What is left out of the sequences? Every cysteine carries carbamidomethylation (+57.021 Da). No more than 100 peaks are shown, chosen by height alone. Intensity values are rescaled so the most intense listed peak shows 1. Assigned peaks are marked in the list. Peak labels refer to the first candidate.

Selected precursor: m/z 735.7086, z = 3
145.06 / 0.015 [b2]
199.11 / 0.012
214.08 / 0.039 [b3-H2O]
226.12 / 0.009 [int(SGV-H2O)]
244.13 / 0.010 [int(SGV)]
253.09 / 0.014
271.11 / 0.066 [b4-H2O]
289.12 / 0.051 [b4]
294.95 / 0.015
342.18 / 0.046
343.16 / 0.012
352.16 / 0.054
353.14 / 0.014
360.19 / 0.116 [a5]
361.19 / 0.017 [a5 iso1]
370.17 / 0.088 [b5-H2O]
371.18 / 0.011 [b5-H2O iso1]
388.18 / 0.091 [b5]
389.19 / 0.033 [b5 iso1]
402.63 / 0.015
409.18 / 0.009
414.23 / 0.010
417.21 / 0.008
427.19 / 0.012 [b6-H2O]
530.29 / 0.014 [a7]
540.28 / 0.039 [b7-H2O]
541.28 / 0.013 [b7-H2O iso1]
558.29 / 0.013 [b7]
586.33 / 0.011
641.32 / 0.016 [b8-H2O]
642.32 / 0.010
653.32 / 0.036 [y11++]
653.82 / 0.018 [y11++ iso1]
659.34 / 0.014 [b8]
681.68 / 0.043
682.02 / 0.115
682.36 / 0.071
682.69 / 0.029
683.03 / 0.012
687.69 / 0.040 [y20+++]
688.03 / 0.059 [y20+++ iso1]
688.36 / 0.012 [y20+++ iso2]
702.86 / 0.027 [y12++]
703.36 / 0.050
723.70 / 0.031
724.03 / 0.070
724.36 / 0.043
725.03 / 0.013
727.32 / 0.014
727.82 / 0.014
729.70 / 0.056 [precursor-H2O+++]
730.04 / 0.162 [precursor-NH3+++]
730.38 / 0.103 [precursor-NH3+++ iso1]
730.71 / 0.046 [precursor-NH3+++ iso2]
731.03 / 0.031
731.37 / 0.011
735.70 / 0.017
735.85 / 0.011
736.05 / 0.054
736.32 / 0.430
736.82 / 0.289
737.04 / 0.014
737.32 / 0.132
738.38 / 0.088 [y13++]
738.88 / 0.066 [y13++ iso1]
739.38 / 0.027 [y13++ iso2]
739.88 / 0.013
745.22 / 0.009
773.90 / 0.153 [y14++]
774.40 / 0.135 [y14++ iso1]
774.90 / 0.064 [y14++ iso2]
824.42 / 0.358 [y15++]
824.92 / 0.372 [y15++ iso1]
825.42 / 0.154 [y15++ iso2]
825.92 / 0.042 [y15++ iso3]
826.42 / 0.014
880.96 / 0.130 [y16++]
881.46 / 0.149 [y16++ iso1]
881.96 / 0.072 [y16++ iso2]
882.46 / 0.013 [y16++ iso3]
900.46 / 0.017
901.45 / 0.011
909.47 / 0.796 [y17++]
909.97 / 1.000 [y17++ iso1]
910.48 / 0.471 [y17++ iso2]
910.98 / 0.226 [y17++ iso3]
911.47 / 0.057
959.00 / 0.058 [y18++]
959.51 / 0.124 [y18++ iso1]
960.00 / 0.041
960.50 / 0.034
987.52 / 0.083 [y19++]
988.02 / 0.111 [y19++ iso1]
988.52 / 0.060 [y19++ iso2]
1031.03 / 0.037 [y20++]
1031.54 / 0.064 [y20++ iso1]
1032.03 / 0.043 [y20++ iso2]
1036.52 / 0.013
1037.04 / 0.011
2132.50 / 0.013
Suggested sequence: GSSGVGLTAAVTTDQETGERRL [fairly confident, 90%]
Chemical formula: C89H153N29O36; Calculated monoisotopic mass: 2204.1033 Da; Precursor mass error: +0.3 ppm; Explained intensity: 76%; Backbone bonds with an ion: 10 of 21; From protein: DNA replication licensing factor MCM3 (MCM3, P25205); Location: 372-393; Neutral mass: 2204.104 Da

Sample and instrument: The biological material was derived from Homo sapiens. Fragmentation type: HCD.